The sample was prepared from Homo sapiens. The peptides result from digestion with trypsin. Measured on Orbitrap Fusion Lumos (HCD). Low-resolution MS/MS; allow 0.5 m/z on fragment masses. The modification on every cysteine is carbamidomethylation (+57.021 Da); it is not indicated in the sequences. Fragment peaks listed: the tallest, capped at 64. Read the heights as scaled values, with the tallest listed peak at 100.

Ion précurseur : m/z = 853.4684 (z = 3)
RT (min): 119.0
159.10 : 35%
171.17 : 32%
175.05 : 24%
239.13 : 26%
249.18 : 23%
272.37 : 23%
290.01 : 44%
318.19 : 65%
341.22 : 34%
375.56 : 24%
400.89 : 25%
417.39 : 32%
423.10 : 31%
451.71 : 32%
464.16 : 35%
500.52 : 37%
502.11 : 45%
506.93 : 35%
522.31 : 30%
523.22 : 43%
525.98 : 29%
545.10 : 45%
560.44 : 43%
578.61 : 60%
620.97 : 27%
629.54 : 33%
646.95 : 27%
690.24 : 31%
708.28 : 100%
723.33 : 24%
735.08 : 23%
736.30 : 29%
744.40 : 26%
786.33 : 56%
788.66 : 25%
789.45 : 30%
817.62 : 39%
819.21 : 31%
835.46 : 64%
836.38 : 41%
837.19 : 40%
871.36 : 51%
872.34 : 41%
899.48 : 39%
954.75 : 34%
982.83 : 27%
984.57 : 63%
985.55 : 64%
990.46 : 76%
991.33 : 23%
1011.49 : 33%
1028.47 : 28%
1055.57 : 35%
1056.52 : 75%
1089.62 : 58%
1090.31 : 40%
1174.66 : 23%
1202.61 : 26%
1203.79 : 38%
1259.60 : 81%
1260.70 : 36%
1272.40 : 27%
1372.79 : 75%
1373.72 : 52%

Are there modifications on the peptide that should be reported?
No, none.

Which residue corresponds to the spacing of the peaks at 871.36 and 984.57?
They sit 113.21 apart, and that matches leucine or isoleucine (L/I) (residue mass 113.08).

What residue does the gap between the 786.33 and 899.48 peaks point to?
Between the peaks lies a gap of 113.15, matching leucine or isoleucine (L/I), for which the residue mass is 113.08.

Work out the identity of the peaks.
y1 +R (175.05), y4 +FIS (522.31), y5 +W (708.28), y6 +Y (871.36), y7 +I (984.57), y8 +A (1055.57), y9 +F (1202.61), y10 +G (1259.60), y11 +L (1372.79), y12++ +V (736.30), b2 +MW (318.19), b6 (786.33), b7 +L (899.48), b15-H2O++ (835.46), a2 (290.01), imm(W) (159.10), y10 isotope (1260.70), y11 isotope (1373.72)

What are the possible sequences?
MWLEILLTSVLGFAIYWFISR, probability 0.99

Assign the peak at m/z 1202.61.
Assignment for m/z 1202.61: y9, i.e. the last 9 residues (FAIYWFISR), charge 1+.